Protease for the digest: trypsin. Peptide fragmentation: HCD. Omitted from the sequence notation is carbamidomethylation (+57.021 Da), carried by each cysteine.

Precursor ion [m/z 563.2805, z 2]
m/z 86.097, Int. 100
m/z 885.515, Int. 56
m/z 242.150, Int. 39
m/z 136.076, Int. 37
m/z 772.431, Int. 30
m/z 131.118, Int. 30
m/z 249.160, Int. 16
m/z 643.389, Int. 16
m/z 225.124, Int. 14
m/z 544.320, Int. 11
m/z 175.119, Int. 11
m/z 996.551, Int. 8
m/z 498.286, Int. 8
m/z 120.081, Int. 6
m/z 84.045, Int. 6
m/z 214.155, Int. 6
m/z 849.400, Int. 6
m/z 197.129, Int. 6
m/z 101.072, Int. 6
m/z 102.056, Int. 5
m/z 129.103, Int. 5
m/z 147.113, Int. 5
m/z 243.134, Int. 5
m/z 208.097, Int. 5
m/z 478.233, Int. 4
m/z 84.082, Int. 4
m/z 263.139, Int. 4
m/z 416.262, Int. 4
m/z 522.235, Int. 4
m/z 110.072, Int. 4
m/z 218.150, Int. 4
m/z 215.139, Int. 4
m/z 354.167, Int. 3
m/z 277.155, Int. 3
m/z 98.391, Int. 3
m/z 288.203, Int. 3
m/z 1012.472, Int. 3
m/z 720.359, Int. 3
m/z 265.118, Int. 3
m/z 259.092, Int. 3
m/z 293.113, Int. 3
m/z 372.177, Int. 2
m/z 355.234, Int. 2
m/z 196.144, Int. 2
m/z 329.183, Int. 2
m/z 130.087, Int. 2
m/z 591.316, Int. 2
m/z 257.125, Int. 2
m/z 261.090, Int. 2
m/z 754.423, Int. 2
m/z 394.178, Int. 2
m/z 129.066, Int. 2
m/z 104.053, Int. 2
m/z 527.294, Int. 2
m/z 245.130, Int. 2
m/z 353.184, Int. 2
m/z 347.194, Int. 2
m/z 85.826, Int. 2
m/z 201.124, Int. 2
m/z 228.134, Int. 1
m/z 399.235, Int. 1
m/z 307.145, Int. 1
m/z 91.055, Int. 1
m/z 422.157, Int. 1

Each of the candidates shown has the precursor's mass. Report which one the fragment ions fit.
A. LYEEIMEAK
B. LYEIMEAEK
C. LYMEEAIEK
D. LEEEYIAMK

It is A, LYEEIMEAK. b and y ions matched: 9 for A, 6 for B, 4 for C and 4 for D.

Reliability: firm, 99%
Assignments:
immonium L/I 86.097
immonium Y 136.076
a2 249.160
immonium E-H2O 84.045
y7 849.400
immonium E 102.056
y1-H2O 129.103
y1 147.113
y4 478.233
immonium K-NH3 84.082
y2 218.150
internal EEI-H2O 354.167
b2 277.155
y8 1012.472
y6 720.359
internal EEI 372.177
y3-H2O 329.183
y1-NH3 130.087
y5 591.316
immonium M 104.053
y3 347.194
y2-NH3 201.124
internal YEE 422.157